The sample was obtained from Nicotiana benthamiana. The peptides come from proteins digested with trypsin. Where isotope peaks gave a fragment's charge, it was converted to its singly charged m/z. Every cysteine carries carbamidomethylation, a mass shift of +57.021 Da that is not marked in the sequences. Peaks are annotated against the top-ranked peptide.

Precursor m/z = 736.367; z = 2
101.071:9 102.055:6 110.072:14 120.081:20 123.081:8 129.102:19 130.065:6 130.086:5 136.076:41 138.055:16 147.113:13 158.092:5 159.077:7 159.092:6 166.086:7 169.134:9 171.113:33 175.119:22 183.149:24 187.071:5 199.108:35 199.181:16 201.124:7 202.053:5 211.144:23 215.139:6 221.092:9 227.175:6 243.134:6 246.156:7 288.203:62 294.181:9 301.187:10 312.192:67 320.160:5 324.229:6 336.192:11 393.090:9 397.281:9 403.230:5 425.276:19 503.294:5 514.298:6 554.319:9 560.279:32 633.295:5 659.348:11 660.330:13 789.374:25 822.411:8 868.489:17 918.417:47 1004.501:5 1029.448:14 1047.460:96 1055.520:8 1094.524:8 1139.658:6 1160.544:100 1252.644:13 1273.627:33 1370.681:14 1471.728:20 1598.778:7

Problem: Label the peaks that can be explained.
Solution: 175.12 [y1]; 288.20 [y2]; 403.23 [y3]; 660.33 [y5]; 789.37 [y6]; 918.42 [y7]; 1047.46 [y8]; 1160.54 [y9]; 1273.63 [y10]; 1370.68 [y11]; 199.11 [b2]; 312.19 [b3]; 425.28 [b4]; 554.32 [b5]; 158.09 [y1-NH3]; 1029.45 [y8-H2O]; 294.18 [b3-H2O]; 171.11 [a2]; 397.28 [a4]; 1471.73 [prec]; 183.15 [PI-CO internal]; 199.18 [II-CO internal]; 211.14 [PI internal]; 215.14 [IE-CO internal]; 227.18 [II internal]; 243.13 [IE internal]; 324.23 [PII internal]; 101.07 [immonium Q]; 102.06 [immonium E]

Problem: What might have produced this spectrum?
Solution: TPIIEEEQEDLR
ID confidence: 0.99

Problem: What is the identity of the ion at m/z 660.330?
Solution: m/z 660.330 is y5: the last 5 residues (QEDLR), charge 1+.

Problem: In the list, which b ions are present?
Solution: b2, b3, b4 and b5.